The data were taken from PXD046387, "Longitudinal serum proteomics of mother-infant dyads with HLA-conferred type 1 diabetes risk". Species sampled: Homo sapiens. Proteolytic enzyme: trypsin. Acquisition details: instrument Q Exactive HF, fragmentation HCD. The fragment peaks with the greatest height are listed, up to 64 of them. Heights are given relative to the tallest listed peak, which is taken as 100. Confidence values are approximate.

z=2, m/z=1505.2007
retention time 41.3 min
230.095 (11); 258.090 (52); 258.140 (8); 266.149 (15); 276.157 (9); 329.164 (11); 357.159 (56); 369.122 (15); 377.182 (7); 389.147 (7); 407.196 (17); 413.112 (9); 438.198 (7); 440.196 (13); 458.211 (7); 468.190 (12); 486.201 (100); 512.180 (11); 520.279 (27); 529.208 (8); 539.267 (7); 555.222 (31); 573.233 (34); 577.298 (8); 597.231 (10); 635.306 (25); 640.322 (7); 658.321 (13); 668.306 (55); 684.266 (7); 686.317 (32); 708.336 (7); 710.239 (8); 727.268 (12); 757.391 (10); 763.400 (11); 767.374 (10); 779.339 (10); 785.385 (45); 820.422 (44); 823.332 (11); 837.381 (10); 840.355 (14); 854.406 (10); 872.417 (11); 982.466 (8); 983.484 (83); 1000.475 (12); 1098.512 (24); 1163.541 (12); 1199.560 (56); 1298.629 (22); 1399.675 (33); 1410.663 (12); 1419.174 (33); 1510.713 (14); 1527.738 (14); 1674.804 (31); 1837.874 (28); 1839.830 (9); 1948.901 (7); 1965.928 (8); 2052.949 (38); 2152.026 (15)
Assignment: unassigned
Observed mass: 3008.387 Da